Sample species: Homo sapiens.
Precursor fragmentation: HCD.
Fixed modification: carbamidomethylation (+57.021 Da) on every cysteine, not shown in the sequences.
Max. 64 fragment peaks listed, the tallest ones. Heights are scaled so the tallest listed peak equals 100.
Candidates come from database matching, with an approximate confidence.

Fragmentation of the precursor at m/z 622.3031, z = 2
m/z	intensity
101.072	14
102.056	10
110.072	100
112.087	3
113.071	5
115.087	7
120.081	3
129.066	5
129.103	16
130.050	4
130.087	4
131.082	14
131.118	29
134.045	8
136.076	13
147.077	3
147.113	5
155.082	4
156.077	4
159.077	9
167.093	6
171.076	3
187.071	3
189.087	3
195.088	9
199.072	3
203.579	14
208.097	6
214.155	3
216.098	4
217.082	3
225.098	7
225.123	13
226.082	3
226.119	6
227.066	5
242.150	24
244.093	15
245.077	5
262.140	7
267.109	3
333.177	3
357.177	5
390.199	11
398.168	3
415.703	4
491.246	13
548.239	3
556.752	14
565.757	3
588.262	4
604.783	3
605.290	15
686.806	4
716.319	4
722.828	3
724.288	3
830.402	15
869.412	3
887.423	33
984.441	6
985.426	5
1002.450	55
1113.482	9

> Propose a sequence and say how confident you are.
IQDGPQNTGADK, probability 99%

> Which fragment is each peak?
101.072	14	Imm-Q
102.056	10	none
110.072	100	none
112.087	3	none
113.071	5	none
115.087	7	none
120.081	3	none
129.066	5	internal GA
129.103	16	y1-H2O
130.050	4	none
130.087	4	y1-NH3
131.082	14	internal TG-CO
131.118	29	none
134.045	8	none
136.076	13	none
147.077	3	none
147.113	5	y1
155.082	4	internal GP
156.077	4	none
159.077	9	internal TG
167.093	6	none
171.076	3	none
187.071	3	internal AD
189.087	3	none
195.088	9	none
199.072	3	none
203.579	14	none
208.097	6	none
214.155	3	a2
216.098	4	internal NT
217.082	3	none
225.098	7	none
225.123	13	b2-NH3
226.082	3	none
226.119	6	internal PQ
227.066	5	none
242.150	24	b2
244.093	15	internal QD
245.077	5	none
262.140	7	y2
267.109	3	none
333.177	3	y3
357.177	5	b3
390.199	11	y4
398.168	3	internal QDGP
415.703	4	y8++
491.246	13	y5
548.239	3	none
556.752	14	y11-H2O++
565.757	3	y11++
588.262	4	y6-NH3
604.783	3	none
605.290	15	y6
686.806	4	none
716.319	4	y7-NH3
722.828	3	none
724.288	3	none
830.402	15	y8
869.412	3	y9-H2O
887.423	33	y9
984.441	6	y10-H2O
985.426	5	y10-NH3
1002.450	55	y10
1113.482	9	y11-NH3

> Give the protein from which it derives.
Far upstream element-binding protein 1 (FUBP1, Q96AE4), residues 222 to 233.

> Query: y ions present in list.
y1, y2, y3, y4, y5, y6, y8, y9, y10 and y11.

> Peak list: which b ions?
b2 and b3.

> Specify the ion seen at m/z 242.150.
The annotation at m/z 242.150 is b2, which stands for the first 2 residues (IQ), charge 1+.